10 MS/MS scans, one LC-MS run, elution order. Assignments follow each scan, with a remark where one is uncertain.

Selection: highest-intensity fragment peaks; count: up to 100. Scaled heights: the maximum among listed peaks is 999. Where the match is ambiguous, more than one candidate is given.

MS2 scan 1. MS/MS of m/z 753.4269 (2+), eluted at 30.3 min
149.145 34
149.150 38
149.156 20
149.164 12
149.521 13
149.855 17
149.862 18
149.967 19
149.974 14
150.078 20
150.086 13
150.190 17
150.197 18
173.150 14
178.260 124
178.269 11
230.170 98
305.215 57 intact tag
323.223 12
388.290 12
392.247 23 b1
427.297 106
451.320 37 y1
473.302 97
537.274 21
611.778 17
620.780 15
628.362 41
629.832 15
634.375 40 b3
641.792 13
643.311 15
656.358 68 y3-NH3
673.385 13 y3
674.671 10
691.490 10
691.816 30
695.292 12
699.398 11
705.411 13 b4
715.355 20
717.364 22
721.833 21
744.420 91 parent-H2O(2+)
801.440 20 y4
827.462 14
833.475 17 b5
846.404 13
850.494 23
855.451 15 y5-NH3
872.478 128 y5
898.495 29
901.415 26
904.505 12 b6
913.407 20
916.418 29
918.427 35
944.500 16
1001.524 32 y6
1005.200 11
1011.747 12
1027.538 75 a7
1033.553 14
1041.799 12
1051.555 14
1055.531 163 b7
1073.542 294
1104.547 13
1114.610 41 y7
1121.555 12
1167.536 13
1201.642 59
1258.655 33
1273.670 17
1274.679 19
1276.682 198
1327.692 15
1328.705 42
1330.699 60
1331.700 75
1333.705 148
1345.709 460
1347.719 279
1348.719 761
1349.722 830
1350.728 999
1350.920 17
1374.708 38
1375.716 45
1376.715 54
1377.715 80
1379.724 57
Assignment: [TMTpro]-SLEAQAEK[TMTpro] and a sodium ion in place of a proton (+21.982 Da), position not fixed by the fragments (possible, 40%)

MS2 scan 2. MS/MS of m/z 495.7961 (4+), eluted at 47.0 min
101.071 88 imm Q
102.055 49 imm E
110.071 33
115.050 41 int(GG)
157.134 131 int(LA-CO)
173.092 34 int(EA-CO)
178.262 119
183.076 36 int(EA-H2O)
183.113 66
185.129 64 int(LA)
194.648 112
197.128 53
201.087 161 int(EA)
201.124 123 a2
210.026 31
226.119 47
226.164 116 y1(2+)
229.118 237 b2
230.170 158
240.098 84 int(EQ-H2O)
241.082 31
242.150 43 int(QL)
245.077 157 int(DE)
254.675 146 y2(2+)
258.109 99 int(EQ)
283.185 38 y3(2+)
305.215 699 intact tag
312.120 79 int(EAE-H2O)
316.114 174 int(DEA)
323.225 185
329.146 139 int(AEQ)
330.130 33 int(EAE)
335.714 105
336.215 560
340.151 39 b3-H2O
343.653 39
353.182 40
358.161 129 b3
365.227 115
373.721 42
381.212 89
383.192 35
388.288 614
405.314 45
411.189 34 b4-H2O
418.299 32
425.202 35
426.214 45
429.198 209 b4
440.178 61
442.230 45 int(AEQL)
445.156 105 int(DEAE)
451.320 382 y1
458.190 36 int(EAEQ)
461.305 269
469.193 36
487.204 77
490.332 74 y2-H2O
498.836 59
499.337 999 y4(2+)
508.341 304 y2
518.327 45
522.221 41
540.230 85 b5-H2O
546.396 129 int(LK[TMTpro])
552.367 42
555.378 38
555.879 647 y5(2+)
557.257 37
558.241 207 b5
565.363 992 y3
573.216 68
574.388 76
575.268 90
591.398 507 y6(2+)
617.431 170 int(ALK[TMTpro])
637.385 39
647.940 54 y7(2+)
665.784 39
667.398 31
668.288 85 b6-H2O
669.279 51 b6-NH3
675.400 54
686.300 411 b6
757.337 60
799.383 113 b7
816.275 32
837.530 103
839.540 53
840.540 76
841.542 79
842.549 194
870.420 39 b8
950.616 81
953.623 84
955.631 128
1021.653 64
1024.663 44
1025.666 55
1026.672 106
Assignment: LDEAEQLALK[TMTpro]GGK[TMTpro] (possible, 50%); or LDEAEQIALK[TMTpro]GGK[TMTpro] (possible, 50%)
I/L variants: identical fragment masses.

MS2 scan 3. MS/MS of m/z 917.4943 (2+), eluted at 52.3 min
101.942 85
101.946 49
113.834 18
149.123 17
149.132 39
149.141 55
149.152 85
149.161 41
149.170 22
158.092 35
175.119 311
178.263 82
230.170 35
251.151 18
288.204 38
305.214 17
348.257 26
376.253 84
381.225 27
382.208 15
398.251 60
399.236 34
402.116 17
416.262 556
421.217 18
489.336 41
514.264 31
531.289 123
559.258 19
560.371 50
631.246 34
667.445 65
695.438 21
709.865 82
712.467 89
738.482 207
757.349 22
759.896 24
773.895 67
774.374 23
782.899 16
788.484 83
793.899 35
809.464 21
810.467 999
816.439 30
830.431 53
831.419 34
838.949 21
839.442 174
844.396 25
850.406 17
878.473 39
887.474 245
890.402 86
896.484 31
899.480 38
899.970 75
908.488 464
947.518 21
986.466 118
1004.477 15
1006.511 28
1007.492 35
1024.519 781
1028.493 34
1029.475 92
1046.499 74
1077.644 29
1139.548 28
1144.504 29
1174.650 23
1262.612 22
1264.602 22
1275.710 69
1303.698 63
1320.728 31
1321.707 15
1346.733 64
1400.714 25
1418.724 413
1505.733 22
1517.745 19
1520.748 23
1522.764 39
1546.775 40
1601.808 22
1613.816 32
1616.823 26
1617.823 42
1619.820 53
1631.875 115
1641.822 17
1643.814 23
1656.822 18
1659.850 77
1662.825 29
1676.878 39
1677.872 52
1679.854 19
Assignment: no confident match

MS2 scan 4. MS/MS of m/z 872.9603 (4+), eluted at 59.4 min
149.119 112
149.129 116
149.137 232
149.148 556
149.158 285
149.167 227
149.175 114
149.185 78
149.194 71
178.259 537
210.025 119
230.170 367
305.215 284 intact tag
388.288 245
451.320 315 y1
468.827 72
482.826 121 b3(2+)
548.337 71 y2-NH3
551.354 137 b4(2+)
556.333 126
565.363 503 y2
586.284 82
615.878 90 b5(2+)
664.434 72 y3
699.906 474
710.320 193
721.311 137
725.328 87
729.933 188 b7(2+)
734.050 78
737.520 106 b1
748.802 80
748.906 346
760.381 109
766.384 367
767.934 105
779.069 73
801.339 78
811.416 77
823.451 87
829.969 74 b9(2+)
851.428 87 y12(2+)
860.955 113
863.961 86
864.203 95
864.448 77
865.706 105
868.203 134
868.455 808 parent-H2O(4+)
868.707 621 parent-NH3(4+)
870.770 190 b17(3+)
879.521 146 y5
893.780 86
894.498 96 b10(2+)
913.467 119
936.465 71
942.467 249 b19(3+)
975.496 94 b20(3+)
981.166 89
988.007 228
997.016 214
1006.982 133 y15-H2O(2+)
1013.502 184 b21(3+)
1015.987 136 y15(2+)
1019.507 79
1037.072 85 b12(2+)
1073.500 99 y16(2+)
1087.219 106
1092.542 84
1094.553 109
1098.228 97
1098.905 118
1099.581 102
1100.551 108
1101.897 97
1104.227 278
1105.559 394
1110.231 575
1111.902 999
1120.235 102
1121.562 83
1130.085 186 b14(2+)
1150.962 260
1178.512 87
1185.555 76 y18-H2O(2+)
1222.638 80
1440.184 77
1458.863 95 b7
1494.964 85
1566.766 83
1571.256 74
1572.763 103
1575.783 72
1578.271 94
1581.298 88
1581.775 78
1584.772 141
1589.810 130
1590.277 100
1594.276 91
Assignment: [TMTpro]-K[TMTpro]VQHELDEAEERADIAESQVNK[TMTpro] plus a calcium ion in place of two protons (+37.947 Da), site not determined (probable, 90%)

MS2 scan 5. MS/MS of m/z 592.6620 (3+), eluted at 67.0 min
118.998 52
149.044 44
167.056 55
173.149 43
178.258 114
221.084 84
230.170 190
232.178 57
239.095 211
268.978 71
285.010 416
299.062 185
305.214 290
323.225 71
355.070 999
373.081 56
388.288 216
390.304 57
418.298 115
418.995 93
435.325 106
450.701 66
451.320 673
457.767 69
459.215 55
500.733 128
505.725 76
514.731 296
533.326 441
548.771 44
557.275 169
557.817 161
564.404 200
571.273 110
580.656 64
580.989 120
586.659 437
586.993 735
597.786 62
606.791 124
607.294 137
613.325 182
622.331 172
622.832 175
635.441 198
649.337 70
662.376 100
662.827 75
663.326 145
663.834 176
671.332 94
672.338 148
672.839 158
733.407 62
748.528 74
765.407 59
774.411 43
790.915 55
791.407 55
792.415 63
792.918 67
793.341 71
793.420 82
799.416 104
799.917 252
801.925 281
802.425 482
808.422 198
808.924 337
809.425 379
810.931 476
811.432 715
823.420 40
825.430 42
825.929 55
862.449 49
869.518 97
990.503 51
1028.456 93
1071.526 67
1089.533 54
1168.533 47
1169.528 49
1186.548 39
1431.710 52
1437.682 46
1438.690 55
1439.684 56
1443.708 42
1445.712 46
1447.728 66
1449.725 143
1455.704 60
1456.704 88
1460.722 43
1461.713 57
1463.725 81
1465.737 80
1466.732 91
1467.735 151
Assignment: no peptide assigned

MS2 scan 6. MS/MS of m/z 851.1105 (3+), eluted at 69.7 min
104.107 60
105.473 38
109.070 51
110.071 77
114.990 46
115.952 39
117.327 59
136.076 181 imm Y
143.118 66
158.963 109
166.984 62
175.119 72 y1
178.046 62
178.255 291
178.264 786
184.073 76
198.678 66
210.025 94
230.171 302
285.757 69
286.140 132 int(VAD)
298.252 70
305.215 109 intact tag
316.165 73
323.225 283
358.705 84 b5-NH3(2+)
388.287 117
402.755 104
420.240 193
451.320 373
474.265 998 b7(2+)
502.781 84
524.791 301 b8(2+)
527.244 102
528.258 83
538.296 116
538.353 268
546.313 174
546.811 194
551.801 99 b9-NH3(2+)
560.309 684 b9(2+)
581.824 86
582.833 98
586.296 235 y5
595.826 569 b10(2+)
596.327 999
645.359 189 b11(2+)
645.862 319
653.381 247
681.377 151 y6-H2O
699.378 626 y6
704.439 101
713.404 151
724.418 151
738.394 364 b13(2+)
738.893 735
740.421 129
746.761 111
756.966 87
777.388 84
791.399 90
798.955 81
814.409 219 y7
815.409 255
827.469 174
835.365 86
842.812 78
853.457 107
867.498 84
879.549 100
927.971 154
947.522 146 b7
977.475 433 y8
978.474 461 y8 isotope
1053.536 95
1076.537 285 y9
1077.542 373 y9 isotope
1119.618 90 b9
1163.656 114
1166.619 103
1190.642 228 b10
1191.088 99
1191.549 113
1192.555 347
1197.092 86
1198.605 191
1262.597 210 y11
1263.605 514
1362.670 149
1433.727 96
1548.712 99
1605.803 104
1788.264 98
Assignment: [TMTpro]-RGTGGVDTAAVADVYDISNID[Dehydrated]R (possible, 60%); or [TMTpro]-RGTGGVDTAAVADVYDIS[Dehydrated]NIDR (unlikely, 25%)
Localization is not certain.

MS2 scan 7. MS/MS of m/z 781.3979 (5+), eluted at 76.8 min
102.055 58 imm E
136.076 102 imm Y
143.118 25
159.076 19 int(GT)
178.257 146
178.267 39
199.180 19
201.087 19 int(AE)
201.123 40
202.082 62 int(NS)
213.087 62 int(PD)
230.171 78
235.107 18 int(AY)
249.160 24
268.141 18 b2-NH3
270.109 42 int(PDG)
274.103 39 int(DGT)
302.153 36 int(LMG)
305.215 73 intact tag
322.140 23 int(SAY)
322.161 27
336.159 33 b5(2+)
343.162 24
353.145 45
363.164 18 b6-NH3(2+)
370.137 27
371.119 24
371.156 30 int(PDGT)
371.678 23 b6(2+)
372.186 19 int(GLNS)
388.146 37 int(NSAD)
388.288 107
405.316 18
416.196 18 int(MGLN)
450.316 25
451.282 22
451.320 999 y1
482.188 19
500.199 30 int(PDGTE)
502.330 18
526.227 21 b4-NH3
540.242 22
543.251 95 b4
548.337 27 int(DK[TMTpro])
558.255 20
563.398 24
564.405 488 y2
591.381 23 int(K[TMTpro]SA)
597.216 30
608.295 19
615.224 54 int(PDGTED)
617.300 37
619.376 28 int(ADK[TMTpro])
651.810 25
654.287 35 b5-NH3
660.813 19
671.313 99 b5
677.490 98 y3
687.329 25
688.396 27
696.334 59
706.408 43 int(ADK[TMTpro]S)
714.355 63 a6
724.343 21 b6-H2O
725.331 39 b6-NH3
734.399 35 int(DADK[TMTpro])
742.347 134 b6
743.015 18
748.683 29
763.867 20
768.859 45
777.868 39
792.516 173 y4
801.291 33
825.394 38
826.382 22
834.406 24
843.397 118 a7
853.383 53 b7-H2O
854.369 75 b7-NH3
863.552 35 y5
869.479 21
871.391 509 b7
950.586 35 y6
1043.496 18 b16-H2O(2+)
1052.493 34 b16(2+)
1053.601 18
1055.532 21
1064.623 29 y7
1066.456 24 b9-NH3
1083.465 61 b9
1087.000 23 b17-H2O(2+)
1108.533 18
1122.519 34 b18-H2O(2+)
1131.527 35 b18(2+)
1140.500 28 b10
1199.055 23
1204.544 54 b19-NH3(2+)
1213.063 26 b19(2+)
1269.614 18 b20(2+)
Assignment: QREEQAEPDGTEDADK[TMTpro]SAYLMGLNSADLLK[TMTpro] (confident, 99%)

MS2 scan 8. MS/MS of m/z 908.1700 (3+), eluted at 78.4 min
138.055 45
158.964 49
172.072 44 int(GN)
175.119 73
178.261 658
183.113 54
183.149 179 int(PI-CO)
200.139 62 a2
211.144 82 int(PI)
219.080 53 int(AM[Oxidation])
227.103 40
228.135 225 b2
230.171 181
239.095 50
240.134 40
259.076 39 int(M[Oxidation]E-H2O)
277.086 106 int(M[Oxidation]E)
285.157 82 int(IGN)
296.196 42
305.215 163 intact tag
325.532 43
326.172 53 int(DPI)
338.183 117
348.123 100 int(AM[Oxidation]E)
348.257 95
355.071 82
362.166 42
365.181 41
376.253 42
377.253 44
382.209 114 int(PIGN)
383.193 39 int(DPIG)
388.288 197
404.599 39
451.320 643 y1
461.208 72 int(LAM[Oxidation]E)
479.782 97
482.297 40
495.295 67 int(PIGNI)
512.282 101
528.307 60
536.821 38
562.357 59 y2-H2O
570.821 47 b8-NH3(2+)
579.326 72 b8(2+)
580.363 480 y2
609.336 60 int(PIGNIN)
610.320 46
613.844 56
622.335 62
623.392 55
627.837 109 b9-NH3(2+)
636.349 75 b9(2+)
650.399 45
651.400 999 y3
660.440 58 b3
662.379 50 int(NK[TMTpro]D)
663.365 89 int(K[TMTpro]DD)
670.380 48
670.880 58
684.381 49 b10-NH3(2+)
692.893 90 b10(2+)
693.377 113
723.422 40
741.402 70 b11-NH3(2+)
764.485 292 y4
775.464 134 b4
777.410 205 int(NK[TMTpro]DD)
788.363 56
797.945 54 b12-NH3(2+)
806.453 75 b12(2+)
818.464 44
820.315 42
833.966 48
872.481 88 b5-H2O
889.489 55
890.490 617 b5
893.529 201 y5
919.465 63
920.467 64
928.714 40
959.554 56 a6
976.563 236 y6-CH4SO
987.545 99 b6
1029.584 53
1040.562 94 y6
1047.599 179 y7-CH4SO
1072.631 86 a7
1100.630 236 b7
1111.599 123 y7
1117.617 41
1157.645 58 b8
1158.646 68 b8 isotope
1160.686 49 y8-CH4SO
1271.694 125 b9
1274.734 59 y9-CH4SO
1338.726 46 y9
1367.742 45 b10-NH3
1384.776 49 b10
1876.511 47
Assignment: LNK[TMTpro]DDPIGNINLAM[Oxidation]EIAEK[TMTpro] (confident, 99%)

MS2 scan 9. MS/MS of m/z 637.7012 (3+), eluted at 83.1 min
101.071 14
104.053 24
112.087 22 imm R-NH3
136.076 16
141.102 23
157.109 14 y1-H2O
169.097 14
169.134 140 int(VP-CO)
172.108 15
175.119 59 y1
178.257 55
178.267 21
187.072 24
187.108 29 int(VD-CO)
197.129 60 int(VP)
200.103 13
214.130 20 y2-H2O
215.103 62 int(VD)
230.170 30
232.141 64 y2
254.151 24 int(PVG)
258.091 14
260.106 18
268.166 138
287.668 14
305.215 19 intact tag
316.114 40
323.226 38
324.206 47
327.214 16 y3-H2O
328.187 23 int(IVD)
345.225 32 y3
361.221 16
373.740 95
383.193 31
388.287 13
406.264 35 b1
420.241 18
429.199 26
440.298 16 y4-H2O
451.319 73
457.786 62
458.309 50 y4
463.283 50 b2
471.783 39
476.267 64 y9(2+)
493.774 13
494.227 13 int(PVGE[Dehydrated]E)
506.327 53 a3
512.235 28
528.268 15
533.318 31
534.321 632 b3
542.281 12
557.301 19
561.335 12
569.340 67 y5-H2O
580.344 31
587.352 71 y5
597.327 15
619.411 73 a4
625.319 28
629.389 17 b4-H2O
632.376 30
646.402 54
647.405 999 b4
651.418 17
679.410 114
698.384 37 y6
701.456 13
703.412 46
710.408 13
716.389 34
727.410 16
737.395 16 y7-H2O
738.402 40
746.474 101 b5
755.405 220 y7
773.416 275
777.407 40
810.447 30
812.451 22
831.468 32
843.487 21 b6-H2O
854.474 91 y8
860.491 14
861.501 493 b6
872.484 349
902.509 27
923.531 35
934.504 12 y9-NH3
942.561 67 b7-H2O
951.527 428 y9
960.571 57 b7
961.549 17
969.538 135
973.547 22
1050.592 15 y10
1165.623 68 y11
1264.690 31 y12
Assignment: [TMTpro]-TGAIVDVPVGE[Dehydrated]ELLGR (possible, 55%); or [TMTpro]-TGAIVDVPVGEE[Dehydrated]LLGR (unlikely, 5%)
Localization is not certain.

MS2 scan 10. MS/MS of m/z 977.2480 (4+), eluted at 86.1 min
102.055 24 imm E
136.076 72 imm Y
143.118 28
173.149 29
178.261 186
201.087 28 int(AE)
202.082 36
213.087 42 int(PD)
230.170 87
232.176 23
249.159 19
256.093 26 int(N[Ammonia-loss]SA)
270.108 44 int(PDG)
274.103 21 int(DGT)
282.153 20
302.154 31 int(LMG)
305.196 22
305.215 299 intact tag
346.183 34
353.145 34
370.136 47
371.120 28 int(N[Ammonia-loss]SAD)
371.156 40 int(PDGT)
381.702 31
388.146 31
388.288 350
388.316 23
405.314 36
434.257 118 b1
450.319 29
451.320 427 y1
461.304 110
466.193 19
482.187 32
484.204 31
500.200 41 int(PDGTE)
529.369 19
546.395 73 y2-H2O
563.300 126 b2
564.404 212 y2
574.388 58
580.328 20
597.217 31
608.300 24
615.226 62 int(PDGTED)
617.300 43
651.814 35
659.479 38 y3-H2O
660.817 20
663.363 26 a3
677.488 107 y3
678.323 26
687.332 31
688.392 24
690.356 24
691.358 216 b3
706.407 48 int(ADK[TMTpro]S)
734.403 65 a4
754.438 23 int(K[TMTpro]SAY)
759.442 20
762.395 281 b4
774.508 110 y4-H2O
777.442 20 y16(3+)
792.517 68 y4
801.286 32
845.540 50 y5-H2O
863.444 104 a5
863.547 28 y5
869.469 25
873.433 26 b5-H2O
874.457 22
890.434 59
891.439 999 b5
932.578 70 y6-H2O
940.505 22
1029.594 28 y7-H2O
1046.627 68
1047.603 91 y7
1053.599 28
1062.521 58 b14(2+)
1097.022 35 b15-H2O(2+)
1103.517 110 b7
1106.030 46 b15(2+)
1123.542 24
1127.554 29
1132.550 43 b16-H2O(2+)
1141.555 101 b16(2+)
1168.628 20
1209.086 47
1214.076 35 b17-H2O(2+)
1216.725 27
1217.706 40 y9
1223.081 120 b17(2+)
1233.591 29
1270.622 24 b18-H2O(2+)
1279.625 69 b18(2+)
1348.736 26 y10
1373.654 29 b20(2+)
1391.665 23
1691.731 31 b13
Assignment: [TMTpro]-EEQAEPDGTEDADK[TMTpro]SAYLMGLN[Ammonia-loss]SADLLK[TMTpro] (likely, 75%)

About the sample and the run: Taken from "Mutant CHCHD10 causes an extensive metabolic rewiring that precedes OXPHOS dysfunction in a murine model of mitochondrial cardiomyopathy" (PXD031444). The analysed material came from Mus musculus. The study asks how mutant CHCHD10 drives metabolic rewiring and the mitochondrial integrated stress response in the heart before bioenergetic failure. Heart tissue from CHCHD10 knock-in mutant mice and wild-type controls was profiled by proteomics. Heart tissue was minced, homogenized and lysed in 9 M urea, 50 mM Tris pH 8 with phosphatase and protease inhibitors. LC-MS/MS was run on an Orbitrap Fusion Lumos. Sample details: material: heart. Digestion of the proteins employed trypsin. Acquisition: HCD on Orbitrap Fusion Lumos.